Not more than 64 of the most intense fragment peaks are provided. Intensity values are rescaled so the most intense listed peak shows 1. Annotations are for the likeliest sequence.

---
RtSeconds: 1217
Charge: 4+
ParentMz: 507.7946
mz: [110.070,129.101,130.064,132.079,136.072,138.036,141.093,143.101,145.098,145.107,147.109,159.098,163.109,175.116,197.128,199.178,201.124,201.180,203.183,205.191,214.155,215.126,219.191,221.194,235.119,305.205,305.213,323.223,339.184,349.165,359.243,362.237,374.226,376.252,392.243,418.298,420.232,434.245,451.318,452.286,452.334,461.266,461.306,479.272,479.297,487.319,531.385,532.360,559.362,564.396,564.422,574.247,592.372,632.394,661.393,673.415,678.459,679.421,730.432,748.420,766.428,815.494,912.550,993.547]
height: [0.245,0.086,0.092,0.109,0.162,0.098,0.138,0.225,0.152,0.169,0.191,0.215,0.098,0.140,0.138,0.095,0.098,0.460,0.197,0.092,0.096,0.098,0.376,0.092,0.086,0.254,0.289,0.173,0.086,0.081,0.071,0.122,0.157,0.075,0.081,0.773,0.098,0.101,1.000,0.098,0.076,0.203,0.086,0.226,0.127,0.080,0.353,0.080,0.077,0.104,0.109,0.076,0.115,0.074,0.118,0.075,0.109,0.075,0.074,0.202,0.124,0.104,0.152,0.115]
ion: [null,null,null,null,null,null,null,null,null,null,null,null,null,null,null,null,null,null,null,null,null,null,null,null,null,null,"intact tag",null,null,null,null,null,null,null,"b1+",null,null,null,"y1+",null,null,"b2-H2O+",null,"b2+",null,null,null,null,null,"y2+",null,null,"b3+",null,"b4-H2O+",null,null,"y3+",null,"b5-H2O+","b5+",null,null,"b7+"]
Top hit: [iTRAQ8plex]-SSLSSVQIDQDLK[iTRAQ8plex] [firm]
Mods: an iTRAQ 8-plex tag on the N-terminus and an iTRAQ 8-plex tag on K13
Elemental formula: C73[13C]14H150N22[15N]2O30
Monoisotopic mass: 2027.1360 Da
Precursor error: +6.5 ppm
Intensity explained: 26%
Bond coverage: 8 of 12
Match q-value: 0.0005
Neutral mass: 2027.149 Da

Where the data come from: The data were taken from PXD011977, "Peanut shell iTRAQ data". Organism(s): Arachis hypogaea. Proteins were cut into peptides with trypsin. These spectra were measured on TripleTOF 5600.